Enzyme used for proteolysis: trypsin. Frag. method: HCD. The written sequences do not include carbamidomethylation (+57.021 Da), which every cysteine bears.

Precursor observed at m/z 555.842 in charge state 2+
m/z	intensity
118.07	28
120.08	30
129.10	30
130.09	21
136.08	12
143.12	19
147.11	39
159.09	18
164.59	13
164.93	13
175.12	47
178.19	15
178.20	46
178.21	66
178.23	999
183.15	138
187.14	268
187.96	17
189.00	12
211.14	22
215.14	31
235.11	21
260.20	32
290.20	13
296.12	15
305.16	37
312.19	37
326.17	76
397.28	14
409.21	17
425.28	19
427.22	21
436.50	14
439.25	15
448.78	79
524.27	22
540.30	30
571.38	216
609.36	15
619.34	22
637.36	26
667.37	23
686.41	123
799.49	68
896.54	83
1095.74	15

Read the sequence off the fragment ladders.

At charge 2+, a precursor m/z of 555.842 gives a neutral mass of 1109.669 Da.

y ladder as read from the C-terminus, with water plus a proton (19.018) as the base:
y1 147.11: +128.09 = K
y2 260.20: +113.09 = L/I
y(n) 571.38: +311.18 = residues not identified by this step
y(n) 686.41: +115.03 = D
y(n) 799.49: +113.08 = L/I
y(n) 896.54: +97.05 = P
Taking the last y ion from MH+ leaves 214.14 = perhaps L/I + T (order unknown)

b ions in order from the N-terminus, measured from a proton (1.007):
b2 215.14: +214.13 = perhaps L/I + T (order unknown)
b3 312.19: +97.05 = P
b4 425.28: +113.09 = L/I
b5 540.30: +115.02 = D
b6 637.36: +97.06 = P

Between the cleavages of b 637.36 and y 260.20, by the precursor mass: 214.12 = perhaps L/I + T (order unknown)

Combined: (214.13 Da)PLDP(214.12 Da)LK. These steps give only the mass of each gap. I and L are not distinguished.

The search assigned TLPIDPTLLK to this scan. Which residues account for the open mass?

Gap 214.13 -> TL (214.132)
Gap 214.12 -> TL (214.132)
Whole peptide: calculated 1109.670 Da, measured 1109.669.

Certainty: 0.99
Annotation:
| m/z | ion |
|---|---|
| 147.11 | y1 |
| 260.20 | y2 |
| 571.38 | y5 |
| 686.41 | y6 |
| 799.49 | y7 |
| 896.54 | y8 |
| 448.78 | y8++ |
| 215.14 | b2 |
| 312.19 | b3 |
| 425.28 | b4 |
| 540.30 | b5 |
| 637.36 | b6 |
| 129.10 | y1-H2O |
| 130.09 | y1-NH3 |
| 619.34 | b6-H2O |
| 187.14 | a2 |
| 397.28 | a4 |
| 609.36 | a6 |
| 326.17 | int(PID) |
| 427.22 | int(IDPT) |
| 439.25 | int(LPID) |
| 524.27 | int(PIDPT) |